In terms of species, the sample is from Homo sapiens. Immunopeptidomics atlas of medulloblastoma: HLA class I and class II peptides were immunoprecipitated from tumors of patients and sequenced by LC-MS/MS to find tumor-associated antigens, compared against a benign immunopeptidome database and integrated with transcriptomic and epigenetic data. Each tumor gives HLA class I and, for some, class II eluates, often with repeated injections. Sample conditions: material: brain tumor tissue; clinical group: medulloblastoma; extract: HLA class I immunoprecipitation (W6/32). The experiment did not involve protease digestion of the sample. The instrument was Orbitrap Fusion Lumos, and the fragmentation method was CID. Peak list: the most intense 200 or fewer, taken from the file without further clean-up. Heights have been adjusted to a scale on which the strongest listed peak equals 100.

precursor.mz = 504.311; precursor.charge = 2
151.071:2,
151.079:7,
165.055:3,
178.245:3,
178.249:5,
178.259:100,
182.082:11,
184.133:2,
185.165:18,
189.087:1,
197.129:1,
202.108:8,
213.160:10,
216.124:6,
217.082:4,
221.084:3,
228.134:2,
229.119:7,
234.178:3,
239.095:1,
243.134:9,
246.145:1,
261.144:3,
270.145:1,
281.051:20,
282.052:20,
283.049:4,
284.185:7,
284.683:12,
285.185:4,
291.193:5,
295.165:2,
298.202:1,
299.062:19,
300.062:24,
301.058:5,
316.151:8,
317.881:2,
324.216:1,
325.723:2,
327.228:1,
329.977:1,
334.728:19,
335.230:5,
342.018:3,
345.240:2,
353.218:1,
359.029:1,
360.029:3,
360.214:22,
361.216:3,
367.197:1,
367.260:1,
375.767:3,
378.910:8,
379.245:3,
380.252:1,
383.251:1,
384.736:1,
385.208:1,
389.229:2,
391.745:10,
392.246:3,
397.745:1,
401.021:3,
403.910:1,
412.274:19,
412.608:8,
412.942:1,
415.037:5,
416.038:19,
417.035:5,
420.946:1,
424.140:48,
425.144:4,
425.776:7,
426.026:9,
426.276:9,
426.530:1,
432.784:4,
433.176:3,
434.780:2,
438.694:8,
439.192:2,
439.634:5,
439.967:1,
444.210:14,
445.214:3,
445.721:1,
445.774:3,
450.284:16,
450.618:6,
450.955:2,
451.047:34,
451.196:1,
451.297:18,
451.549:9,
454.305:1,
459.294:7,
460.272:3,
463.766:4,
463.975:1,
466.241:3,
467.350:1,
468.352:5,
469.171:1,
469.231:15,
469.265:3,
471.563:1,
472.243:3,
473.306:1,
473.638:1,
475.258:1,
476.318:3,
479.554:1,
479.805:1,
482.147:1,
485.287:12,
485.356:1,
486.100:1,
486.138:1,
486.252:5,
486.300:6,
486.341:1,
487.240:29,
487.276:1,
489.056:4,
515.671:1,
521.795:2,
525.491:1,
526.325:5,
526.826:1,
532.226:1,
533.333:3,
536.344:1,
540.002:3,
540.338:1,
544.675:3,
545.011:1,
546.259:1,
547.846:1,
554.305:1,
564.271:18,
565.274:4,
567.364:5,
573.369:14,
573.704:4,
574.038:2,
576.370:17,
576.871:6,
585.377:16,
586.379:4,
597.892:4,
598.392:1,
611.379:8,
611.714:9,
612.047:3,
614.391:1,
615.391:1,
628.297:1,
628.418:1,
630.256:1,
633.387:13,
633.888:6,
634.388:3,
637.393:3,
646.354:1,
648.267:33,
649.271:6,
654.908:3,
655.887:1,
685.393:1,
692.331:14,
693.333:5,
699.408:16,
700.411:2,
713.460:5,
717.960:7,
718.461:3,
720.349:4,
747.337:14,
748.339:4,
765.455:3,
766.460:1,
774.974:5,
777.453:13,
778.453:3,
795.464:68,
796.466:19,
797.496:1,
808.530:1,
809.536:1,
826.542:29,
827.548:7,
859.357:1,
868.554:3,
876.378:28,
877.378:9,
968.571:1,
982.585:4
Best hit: VIGTTKLLY
Probability: 90%
Modified residues: none
Elemental formula: C48H82N10O13
Intensity explained: 15%
Bond coverage: 5 of 8
Source protein: Adenylate cyclase type 9 (ADCY9, O60503)
Residues the ladder does not order: V1-I2, G3-T4, K6-L7
Fragment assignments: y1 182.082, y2 295.165, y4 536.344, y5 637.393, y7 795.464, b2 213.160, b7 713.460, b8 826.542, y7-H2O 777.453, y7-H2O 2+ 389.229, y8-H2O 2+ 445.774, b4-H2O 353.218, b8-H2O 808.530, a2 185.165, y7-H2O iso1 778.453, y7 iso1 796.466, b8-H2O iso1 809.536, b8 iso1 827.548
Probably mixed in: SEVQGM[Oxidation]VEL, 2+, precursor 504.24. Ions: b2 217.082, y2 261.144, b3 316.151, y3 360.214, b4 444.210, y5 564.271, b6 648.267, y6 692.331, b7 747.337, b8 876.378